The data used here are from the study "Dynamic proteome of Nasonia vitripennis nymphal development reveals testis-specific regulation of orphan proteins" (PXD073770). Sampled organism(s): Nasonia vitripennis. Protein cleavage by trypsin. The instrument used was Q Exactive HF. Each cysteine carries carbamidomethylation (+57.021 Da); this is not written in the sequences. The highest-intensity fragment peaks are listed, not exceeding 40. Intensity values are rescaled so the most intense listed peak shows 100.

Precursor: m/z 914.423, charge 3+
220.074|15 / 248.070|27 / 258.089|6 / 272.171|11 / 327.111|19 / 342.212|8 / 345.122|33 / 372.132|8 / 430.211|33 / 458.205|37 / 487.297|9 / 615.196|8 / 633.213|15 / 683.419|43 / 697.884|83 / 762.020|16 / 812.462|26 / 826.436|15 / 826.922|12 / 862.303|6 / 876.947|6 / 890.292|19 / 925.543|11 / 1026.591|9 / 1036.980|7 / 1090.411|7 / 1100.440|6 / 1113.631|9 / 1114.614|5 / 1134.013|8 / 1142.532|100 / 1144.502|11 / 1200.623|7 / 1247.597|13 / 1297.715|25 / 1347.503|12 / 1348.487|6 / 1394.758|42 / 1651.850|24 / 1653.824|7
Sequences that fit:
1. CSPIPNCCTPCPPSSTIEPVSKPR - high, 99%
Modified residues: only the fixed ones
Intensity explained: 87%
Backbone bonds with an ion: 15 of 23
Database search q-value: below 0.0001
Protein match: Uncharacterized protein (A0A7M7HBD0)
Residues: 473-496
Order not shown by the fragments: C1-S2, P5-N6, P10-C11, P13-S14, P19-V20, S21-K22, P23-R24
Labelled peaks:
ion	m/z
y(20)(2+)	1142.532
y(13)(2+)	697.884
y(6)	683.419
y(13)	1394.758
b(4)	458.205
a(4)	430.211
b(3)	345.122
b(2)	248.070
y(7)	812.462
y(12)	1297.715
y(15)	1651.850
b(3)-H2O	327.111
a(2)	220.074
PNCCT internal	633.213
y(15)(2+)	826.436
y(22)(2+)	1247.597
b(11)	1347.503
y(2)	272.171
y(8)	925.543
y(9)	1026.591
y(10)	1113.631
y(4)	487.297
PNC internal	372.132
y(6)(2+)	342.212
y(20)-NH3(2+)	1134.013
b(9)	1090.411
y(18)(2+)	1036.980
PC internal	258.089
y(16)(2+)	876.947